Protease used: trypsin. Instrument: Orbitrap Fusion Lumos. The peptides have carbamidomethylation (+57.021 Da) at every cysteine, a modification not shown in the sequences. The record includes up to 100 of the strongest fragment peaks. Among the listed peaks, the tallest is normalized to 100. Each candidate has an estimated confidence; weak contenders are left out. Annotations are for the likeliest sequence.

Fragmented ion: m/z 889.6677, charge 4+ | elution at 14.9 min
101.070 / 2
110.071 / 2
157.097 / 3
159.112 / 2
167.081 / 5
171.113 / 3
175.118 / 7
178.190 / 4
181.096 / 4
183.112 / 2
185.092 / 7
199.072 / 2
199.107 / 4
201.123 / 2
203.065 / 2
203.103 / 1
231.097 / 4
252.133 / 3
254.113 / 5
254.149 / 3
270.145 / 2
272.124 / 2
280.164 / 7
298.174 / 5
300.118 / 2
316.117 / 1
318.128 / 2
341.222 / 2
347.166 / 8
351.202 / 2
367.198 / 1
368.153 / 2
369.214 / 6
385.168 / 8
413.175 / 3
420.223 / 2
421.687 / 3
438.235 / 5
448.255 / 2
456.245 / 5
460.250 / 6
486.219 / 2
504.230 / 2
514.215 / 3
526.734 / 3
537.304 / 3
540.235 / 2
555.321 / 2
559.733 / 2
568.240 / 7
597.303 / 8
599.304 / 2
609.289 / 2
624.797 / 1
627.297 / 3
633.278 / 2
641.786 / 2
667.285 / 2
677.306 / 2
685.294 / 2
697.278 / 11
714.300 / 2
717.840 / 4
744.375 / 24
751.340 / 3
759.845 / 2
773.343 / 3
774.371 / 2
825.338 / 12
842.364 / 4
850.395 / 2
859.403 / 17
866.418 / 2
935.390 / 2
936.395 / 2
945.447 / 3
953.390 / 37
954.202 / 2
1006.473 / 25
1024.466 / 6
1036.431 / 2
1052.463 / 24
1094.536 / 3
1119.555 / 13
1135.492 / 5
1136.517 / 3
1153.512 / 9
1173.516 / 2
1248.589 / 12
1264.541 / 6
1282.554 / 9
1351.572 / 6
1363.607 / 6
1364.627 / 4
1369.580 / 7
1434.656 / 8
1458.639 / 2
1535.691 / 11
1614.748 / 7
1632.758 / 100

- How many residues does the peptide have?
  It has 32 residues.

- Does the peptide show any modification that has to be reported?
  No, there is none to report.

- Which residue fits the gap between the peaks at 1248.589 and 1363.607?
  The observed gap, 115.018, agrees with the residue mass of aspartate (D), 115.027.

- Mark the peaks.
  m/z 175.118: y1
m/z 347.166: y3
m/z 460.250: y4
m/z 597.303: y5
m/z 744.375: y6
m/z 859.403: y7
m/z 1006.473: y8
m/z 1119.555: y9
m/z 1248.589: y10
m/z 624.797: y10^2
m/z 1363.607: y11
m/z 1434.656: y12
m/z 717.840: y12^2
m/z 1535.691: y13
m/z 1632.758: y14
m/z 866.418: y15^2
m/z 945.447: y17^2
m/z 203.065: b2
m/z 568.240: b5
m/z 697.278: b6
m/z 825.338: b7
m/z 413.175: b7^2
m/z 953.390: b8
m/z 1052.463: b9
m/z 526.734: b9^2
m/z 1153.512: b10
m/z 1282.554: b11
m/z 641.786: b11^2
m/z 1369.580: b12
m/z 685.294: b12^2
m/z 842.364: y7-NH3
m/z 421.687: y7-NH3^2
m/z 759.845: y13-NH3^2
m/z 1614.748: y14-H2O
m/z 935.390: b8-H2O
m/z 1135.492: b10-H2O
m/z 1264.541: b11-H2O
m/z 1351.572: b12-H2O
m/z 1024.466: a9
m/z 157.097: SP-CO internal
m/z 167.081: SP-H2O internal
m/z 171.113: IG internal
m/z 181.096: PT-H2O internal
m/z 183.112: VT-H2O internal
m/z 185.092: SP internal
m/z 199.107: PT internal
m/z 201.123: VT internal
m/z 203.103: TE-CO internal
m/z 231.097: TE internal
m/z 252.133: PTA-H2O internal
m/z 254.113: SPS-H2O internal
m/z 270.145: PTA internal
m/z 272.124: SPS internal
m/z 280.164: PSL-H2O internal
m/z 298.174: PSL internal
m/z 300.118: TES-H2O internal
m/z 318.128: TES internal
m/z 369.214: PSLA internal
m/z 385.168: PTAD internal
m/z 456.245: PSLAS internal
m/z 514.215: PTADE internal
m/z 627.297: PTADEL internal
m/z 101.070: imm(Q)
m/z 110.071: imm(H)

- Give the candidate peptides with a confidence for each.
  SDVEHEQQVTESPSLASVPTADELFDFHIGDR
Conf.: 0.99

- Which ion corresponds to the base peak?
  Peak m/z 1632.758 -> y14: the last 14 residues (PTADELFDFHIGDR), charge 1+.

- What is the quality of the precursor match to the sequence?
  We calculate m/z 889.6682, so the error is -0.6 ppm.